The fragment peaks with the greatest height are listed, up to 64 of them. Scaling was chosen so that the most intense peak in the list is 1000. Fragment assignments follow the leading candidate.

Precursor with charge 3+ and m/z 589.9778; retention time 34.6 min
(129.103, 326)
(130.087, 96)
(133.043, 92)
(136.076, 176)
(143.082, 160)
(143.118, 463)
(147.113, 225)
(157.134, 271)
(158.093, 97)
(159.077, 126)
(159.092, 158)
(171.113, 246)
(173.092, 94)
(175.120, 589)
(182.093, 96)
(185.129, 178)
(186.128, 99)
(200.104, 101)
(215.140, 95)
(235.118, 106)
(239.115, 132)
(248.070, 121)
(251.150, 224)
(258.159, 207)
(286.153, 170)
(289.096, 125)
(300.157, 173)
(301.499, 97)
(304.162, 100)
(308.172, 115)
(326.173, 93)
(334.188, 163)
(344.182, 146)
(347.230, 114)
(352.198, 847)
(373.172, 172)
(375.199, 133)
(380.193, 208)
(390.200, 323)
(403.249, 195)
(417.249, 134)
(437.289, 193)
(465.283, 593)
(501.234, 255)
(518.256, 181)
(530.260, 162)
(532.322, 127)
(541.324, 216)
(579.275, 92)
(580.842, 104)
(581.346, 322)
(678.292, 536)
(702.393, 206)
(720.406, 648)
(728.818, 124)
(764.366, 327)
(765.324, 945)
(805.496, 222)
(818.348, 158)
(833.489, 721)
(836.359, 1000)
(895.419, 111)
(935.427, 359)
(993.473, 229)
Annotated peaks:
m/z 147.11: y1 +K
m/z 390.20: y3 +NE
m/z 518.26: y4 +Q
m/z 678.29: y5 +C(+57.02)
m/z 765.32: y6 +S
m/z 836.36: y7 +A
m/z 935.43: y8 +V
m/z 215.14: b2 +IT
m/z 352.20: b3 +H
m/z 465.28: b4 +L
m/z 720.41: b7 +PTG
m/z 833.49: b8 +I
m/z 417.25: b8++
m/z 129.10: y1-H2O
m/z 130.09: y1-NH3
m/z 373.17: y3-NH3
m/z 501.23: y4-NH3
m/z 818.35: y7-H2O
m/z 334.19: b3-H2O
m/z 702.39: b7-H2O
m/z 437.29: a4
m/z 805.50: a8
m/z 143.12: internal GI-CO
m/z 159.08: internal TG
m/z 171.11: internal GI
m/z 239.12: internal TH
m/z 248.07: internal SC(+57.02)
m/z 251.15: internal HL
m/z 289.10: internal C(+57.02)Q
m/z 133.04: immonium C(cam)
Peptide matches: {"ITHLPTGIVASC(+57.02)QNEK": "99%"}
Formula: C75H126N22O25S
Monoisotopic mass: 1766.8985 Da
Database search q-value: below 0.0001
Source protein: Peptide chain release factor 1 (prfA, A0ABY6ICG0)
Protein positions: 248-263
Observed mass: 1766.912 Da
Order not fixed by the main ion series: I1-T2, P5-G7, N14-E15

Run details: The sample was obtained from Streptomyces peucetius subsp. caesius. Digested with trypsin. Which instrument and fragmentation? Q Exactive HF and HCD.